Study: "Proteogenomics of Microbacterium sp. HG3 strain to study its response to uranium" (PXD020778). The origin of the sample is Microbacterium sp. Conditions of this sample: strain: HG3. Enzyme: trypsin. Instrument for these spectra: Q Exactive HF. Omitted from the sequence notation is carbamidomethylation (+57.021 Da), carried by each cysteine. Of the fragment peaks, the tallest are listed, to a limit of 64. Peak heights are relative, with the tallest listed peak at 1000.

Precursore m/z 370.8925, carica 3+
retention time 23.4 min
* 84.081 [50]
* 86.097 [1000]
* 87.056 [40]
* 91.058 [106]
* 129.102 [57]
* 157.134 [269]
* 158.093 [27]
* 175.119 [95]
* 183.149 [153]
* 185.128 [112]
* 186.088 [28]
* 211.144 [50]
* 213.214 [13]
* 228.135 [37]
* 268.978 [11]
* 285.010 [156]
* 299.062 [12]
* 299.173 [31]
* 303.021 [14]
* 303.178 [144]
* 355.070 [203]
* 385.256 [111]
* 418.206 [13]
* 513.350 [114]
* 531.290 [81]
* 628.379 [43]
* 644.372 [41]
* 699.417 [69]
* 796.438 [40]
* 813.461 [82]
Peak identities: 175.119 [y1]; 385.256 [y3]; 513.350 [y4]; 628.379 [y5]; 699.417 [y6]; 813.461 [y7]; 185.128 [b2]; 158.093 [y1-17]; 796.438 [y7-17]; 157.134 [a2]; 183.149 [internal PL-28]; 186.088 [internal NA]; 211.144 [internal PL]; 228.135 [internal LN]; 299.173 [internal ALN]; 84.081 [K-17 immonium]; 86.097 [L/I immonium]; 87.056 [N immonium]
Possible peptides:
1) IALNADKPLR (confident)
Mods: none
Theoretical neutral mass: 1109.6557 Da
Precursor mass error: -0.0 ppm
Backbone bonds with an ion: 7 of 9
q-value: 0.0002
Measured neutral mass: 1109.656 Da
Order not shown by the fragments: I1-A2, P8-L9